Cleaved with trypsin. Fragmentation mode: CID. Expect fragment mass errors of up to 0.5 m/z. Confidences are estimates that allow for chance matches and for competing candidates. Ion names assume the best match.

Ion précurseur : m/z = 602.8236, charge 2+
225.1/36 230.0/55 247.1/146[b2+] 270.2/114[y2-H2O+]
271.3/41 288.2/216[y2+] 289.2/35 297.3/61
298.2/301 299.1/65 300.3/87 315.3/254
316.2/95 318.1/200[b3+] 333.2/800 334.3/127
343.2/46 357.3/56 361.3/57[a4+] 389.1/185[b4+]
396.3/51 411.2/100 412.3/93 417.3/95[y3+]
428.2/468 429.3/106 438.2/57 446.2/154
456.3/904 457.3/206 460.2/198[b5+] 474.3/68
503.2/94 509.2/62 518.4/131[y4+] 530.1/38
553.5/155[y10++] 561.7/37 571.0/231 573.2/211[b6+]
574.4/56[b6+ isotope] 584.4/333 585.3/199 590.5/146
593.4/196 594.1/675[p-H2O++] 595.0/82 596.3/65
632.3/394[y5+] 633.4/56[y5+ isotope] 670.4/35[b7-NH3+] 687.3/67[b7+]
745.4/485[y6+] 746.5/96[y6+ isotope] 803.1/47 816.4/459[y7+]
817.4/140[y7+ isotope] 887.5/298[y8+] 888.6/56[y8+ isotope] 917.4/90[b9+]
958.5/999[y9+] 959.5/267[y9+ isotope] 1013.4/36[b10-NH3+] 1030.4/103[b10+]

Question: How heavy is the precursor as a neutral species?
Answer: (m/z − 1.00728) × 2 = 1203.633 Da.

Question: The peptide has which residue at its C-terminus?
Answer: Arginine, i.e. R.

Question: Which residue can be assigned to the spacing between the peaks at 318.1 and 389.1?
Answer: For a gap of 71.0, the match is alanine (A), with residue mass 71.0.

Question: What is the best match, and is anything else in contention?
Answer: VM(ox)AAALNTEIR (confidence 99%)